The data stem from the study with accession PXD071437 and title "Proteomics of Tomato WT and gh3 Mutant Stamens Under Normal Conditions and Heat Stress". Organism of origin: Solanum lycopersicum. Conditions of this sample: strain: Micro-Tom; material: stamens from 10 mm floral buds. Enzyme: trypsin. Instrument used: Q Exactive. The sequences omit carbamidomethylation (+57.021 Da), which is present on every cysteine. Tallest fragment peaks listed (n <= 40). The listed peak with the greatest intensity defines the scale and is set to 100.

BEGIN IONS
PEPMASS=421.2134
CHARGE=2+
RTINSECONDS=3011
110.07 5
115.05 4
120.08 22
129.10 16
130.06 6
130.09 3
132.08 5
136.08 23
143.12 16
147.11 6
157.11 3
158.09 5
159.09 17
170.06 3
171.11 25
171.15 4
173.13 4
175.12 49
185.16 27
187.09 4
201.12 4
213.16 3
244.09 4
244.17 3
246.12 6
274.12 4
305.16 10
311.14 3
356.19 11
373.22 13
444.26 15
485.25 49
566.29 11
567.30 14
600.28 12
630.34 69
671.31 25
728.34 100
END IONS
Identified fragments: {"immonium F": 120.08, "immonium Y": 136.08, "a2": 143.12, "y1-H2O": 157.11, "y1-NH3": 158.09, "b2": 171.11, "y1": 175.12, "internal GAD": 244.09, "y2-NH3": 305.16, "internal YF": 311.14, "y3": 485.25, "y4": 600.28, "y5": 671.31, "y6": 728.34}
Plausible peptides:
#1 LGADYFR	99%
Molecular formula: C39H56N10O11
Monoisotopic mass: 840.4130 Da
Precursor error: -0.9 ppm
Share of listed intensity explained: 57%
Backbone bonds with an ion: 5 of 6
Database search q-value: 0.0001
Species: Solanum lycopersicum
Order taken from the database: Y5-F6